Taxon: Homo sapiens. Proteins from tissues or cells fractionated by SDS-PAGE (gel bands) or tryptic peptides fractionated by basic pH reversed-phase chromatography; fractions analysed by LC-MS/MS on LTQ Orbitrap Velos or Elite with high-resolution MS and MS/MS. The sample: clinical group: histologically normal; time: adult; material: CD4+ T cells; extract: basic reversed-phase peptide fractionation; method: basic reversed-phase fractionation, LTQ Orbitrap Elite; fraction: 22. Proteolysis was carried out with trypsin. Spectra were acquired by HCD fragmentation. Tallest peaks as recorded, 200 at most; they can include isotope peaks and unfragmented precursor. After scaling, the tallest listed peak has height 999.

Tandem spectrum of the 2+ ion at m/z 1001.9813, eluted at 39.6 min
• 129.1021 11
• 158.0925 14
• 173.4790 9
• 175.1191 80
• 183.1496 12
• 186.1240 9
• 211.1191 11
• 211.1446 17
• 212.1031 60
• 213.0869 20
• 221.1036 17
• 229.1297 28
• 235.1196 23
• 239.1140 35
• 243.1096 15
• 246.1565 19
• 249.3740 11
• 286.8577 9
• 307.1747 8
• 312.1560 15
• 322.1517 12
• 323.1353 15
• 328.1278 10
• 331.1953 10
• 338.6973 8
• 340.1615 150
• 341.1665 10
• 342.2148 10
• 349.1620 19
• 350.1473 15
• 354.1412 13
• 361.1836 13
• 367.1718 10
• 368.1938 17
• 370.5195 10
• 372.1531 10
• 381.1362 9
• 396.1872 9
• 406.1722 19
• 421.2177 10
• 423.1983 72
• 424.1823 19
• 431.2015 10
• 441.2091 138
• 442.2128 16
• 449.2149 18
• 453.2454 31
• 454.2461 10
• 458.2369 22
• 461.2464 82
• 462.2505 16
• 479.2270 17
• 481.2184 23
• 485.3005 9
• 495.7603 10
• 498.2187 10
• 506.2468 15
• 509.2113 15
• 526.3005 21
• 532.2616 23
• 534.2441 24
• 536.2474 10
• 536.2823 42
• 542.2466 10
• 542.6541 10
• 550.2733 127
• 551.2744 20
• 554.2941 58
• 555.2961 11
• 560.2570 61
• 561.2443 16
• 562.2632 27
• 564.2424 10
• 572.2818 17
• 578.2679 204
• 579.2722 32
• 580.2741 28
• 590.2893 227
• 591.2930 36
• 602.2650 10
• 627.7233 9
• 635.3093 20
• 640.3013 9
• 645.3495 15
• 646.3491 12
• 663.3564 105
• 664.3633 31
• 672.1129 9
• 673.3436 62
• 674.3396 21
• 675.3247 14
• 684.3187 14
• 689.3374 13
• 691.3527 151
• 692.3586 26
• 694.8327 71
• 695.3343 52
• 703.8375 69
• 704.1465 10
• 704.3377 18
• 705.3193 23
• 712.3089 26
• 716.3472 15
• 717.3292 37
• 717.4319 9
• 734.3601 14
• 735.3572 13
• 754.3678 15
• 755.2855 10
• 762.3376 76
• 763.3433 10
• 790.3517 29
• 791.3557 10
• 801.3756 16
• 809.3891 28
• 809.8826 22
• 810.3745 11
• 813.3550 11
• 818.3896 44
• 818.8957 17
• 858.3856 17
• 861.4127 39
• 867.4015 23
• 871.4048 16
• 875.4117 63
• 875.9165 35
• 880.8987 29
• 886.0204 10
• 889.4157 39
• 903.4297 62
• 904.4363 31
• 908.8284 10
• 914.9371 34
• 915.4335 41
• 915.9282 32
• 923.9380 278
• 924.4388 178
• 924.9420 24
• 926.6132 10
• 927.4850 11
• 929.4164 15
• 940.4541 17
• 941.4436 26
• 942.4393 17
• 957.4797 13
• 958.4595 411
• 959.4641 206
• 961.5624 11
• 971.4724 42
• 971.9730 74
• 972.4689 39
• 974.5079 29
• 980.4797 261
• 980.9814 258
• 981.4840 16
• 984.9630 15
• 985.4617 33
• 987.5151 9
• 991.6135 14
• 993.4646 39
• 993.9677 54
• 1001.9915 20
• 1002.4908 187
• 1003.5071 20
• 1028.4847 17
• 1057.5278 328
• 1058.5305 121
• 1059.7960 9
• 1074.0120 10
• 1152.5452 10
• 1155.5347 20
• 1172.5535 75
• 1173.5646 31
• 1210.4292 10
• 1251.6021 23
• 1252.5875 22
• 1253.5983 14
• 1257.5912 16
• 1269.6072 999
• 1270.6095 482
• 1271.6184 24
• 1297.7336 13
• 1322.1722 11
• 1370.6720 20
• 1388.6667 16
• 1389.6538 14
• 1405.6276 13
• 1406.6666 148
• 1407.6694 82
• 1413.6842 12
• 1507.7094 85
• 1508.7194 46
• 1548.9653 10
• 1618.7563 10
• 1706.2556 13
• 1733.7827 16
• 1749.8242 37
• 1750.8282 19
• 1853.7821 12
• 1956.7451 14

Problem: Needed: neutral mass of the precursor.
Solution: 2001.948 Da, calculated as (m/z − 1.00728) × 2.

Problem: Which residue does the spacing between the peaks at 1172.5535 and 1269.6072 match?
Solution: The match is proline (P): gap 97.0537, residue mass 97.0528.

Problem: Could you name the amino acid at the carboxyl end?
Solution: Arginine, R.

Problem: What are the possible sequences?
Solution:
1. [+43.0058]-LPNQTHPDVPVGDESQAR, probability 0.99

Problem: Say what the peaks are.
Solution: 129.1021: a1, 158.0925: y1-NH3, 175.1191: y1, 211.1191: internal-TH-CO, 212.1031: internal-PN, 213.0869: internal-PD, 221.1036: internal-TH-H2O, 229.1297: y2-NH3, 235.1196: internal-HP, 239.1140: internal-TH, 243.1096: internal-NQ, 246.1565: y2, 312.1560: internal-PDV, 340.1615: internal-PNQ, 341.1665: internal-PNQ isotope, 349.1620: internal-QTH-H2O, 350.1473: internal-HPD, 367.1718: internal-QTH, 368.1938: b3, 441.2091: internal-PNQT, 442.2128: internal-PNQT isotope, 449.2149: internal-HPDV, 461.2464: y4, 462.2505: y4 isotope, 479.2270: b4-NH3, 481.2184: internal-NQTH, 498.2187: internal-PVGDE, 572.2818: y5-H2O, 578.2679: y11-NH3++, 590.2893: y5, 591.2930: y5 isotope, 635.3093: y12++, 675.3247: internal-PNQTHP, 694.8327: y13-H2O++, 695.3343: y13-H2O++ isotope, 703.8375: y13++, 704.3377: y13++ isotope, 705.3193: y6, 716.3472: b6-H2O, 717.3292: b6-NH3, 734.3601: b6, 735.3572: b6 isotope, 754.3678: y14++, 762.3376: y7, 763.3433: y7 isotope, 809.3891: y15-H2O++, 818.3896: y15++, 818.8957: y15++ isotope, 861.4127: y8, 875.4117: y16++, 875.9165: y16++ isotope, 923.9380: y17++, 924.4388: y17++ isotope, 924.9420: y17++ 2nd isotope, 929.4164: b8-NH3, 940.4541: y9-H2O, 958.4595: y9, 959.4641: y9 isotope, 993.4646: precursor-NH3++, 993.9677: precursor-NH3++ isotope, 1028.4847: b9-NH3, 1057.5278: y10, 1058.5305: y10 isotope, 1155.5347: y11-NH3, 1172.5535: y11, 1173.5646: y11 isotope, 1251.6021: y12-H2O, 1252.5875: y12-NH3, 1253.5983: y12-NH3 isotope, 1269.6072: y12, 1270.6095: y12 isotope, 1271.6184: y12 2nd isotope, 1388.6667: y13-H2O, 1406.6666: y13, 1407.6694: y13 isotope, 1413.6842: b13, 1507.7094: y14, 1508.7194: y14 isotope, 1618.7563: y15-NH3, 1749.8242: y16, 1750.8282: y16 isotope

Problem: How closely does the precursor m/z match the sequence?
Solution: Theoretical m/z 1001.9825; mass error -1.2 ppm.

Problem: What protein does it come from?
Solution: Serine--tRNA ligase, mitochondrial (SARS2, Q9NP81), residues 170 to 187.

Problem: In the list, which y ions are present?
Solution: y1, y2, y4, y5, y6, y7, y8, y9, y10, y11, y12, y13, y14, y15, y16 and y17.